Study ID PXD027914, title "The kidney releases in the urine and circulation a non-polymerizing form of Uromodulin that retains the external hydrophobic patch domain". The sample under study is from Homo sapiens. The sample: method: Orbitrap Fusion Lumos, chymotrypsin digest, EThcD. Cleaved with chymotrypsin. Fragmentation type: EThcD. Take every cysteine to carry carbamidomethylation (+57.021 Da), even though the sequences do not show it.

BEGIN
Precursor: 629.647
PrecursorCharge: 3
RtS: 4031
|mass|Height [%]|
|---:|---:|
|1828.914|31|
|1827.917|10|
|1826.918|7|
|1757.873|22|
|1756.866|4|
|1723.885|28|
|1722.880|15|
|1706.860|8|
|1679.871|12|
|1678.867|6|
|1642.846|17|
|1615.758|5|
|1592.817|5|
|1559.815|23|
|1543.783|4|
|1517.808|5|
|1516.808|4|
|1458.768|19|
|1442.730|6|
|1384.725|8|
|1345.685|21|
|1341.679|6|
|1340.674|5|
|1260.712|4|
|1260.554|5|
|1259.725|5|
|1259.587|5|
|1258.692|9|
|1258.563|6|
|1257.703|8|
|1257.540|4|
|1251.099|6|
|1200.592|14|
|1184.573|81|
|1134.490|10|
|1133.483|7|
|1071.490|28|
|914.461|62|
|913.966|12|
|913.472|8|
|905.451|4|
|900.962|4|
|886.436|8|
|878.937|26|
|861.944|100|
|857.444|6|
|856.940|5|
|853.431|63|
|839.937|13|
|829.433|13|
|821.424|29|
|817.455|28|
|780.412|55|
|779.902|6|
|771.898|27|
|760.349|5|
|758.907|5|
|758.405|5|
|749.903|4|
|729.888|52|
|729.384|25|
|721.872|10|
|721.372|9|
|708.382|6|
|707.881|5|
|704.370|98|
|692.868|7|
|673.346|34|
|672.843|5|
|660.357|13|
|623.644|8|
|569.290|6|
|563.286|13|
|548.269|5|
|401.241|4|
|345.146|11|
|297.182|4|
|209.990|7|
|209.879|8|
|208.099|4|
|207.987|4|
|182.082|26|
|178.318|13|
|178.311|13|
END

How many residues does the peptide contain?
Residues: 15.

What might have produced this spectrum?
NDVTTRLRENELTYY (confidence 99%)

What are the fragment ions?
182.082 y1; 345.146 y2; 548.269 c5; 623.644 precursor-18^3+; 673.346 c11^2+; 704.370 c6; 721.372 b12^2+; 721.872 b12^2+ M+1; 729.888 c12^2+; 771.898 b13^2+; 779.902 y12^2+; 780.412 c13^2+; 817.455 c7; 821.424 z13^2+; 829.433 y13^2+; 853.431 b14^2+; 861.944 c14^2+; 878.937 z14^2+; 1071.490 z8; 1184.573 z9; 1200.592 y9; 1340.674 z10; 1341.679 z10+1; 1345.685 c11; 1442.730 z11+1; 1458.768 c12; 1543.783 z12+1; 1559.815 c13; 1642.846 z13+1; 1722.880 c14; 1723.885 c14 M+1; 1756.866 z14; 1757.873 z14+1

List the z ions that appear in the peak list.
z8, z9, z10, z13 and z14.

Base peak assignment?
Assignment for m/z 861.944: c14^2+, i.e. the first 14 residues (NDVTTRLRENELTY), charge 2+.